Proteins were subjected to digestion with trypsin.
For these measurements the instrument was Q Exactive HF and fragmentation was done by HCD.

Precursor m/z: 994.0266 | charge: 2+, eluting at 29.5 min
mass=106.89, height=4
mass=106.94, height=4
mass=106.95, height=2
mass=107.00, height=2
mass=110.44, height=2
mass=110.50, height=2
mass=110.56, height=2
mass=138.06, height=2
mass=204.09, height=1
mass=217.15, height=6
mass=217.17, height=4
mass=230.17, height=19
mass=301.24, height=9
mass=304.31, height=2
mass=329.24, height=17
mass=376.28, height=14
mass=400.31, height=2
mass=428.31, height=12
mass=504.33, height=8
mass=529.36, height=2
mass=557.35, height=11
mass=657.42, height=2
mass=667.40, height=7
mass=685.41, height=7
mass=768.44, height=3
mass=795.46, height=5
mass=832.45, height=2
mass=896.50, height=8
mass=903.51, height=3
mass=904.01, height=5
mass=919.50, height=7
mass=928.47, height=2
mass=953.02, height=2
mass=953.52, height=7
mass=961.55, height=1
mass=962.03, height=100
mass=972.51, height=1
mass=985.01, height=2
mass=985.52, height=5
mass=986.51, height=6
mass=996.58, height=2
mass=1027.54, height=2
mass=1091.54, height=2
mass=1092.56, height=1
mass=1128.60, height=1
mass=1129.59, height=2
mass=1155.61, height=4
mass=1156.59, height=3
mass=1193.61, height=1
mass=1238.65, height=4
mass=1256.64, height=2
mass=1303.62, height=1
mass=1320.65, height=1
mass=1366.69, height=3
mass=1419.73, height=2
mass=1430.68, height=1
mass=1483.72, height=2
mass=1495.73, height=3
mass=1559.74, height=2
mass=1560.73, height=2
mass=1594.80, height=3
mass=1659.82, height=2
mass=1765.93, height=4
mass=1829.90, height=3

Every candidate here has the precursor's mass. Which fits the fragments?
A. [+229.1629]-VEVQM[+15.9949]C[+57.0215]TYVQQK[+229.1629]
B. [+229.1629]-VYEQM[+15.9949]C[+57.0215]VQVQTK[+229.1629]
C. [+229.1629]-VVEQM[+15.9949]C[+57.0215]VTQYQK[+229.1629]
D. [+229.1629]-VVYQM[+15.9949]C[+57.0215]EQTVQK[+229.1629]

The answer is [+229.1629]-VVEQM[+15.9949]C[+57.0215]VTQYQK[+229.1629], option C.

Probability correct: 99%
Interpreted peaks:
- whole tag, 230.17
- a1, 301.24
- b1, 329.24
- y1, 376.28
- a2, 400.31
- b2, 428.31
- y2, 504.33
- a3, 529.36
- b3, 557.35
- a4, 657.42
- y3, 667.40
- b4, 685.41
- b5-CH4SO, 768.44
- y4, 795.46
- b5, 832.45
- y5, 896.50
- p-CH4SO²⁺, 962.03
- p-H2O²⁺, 985.01
- p-NH3²⁺, 985.52
- b7-CH4SO, 1027.54
- b7, 1091.54
- b8-CH4SO, 1128.60
- b8-CH4SO iso1, 1129.59
- y7, 1155.61
- y8-CH4SO, 1238.65
- b9-NH3, 1303.62
- b9, 1320.65
- y9, 1430.68
- b10, 1483.72
- y10-CH4SO, 1495.73
- y10, 1559.74